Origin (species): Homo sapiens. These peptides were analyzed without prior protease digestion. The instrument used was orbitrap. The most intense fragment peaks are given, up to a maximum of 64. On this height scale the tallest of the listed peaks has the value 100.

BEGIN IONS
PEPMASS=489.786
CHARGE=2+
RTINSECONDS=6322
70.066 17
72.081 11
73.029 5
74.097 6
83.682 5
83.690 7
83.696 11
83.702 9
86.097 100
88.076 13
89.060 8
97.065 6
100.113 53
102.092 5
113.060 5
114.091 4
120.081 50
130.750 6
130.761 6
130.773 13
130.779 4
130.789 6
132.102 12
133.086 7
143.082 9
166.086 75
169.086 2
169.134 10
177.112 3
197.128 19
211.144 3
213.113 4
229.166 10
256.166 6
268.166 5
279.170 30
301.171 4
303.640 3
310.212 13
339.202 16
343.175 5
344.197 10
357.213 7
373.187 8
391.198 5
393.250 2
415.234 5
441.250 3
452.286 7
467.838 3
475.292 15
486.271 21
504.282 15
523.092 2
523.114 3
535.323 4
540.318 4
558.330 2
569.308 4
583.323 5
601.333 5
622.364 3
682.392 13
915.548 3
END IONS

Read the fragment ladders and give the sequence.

Since the precursor at m/z 489.786 has charge 2+, its neutral mass is 977.557 Da.

y series, read from the C-terminus, starting from water plus a proton (19.018):
y1 166.086: +147.068 = F
y2 279.170: +113.084 = L/I
y4 475.292: +196.122 = perhaps P + V (order unknown)
y5 622.364: +147.072 = F
Going from the last y ion to the whole peptide (MH+): 356.20 = unidentified residues

b-ion ladder, read starting at the N-terminus, from a single proton (1.007):
b2 143.082: +142.075 = tentatively A + A
b3 256.166: +113.084 = L/I
b4 357.213: +101.047 = T
b5 504.282: +147.069 = F
b6 601.333: +97.051 = P
Going from the last b ion to the whole peptide (MH+ minus water): 359.22 = unidentified residues

Given the precursor mass, the b ion at 601.333 and the y ion at 279.170 break bonds that are 99.07 apart: V

So far the sequence reads {142.075}LTFPVLF, with masses in place of the unread parts. Each L may be isoleucine.

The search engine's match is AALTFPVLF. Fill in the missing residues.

142.075 Da is AA, whose residues add up to 142.074.
Whole peptide: calculated 977.559 Da, measured 977.557.

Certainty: high, 99%
Peak assignments:
70.066: immonium P
72.081: immonium V
86.097: immonium L/I
120.081: immonium F
143.082: b2
166.086: y1
169.134: internal-PV-CO
197.128: internal-PV
256.166: b3
279.170: y2
310.212: internal-PVL
339.202: b4-H2O
344.197: internal-FPV
357.213: b4
475.292: y4
486.271: b5-H2O
504.282: b5
583.323: b6-H2O
601.333: b6
622.364: y5
682.392: b7-H2O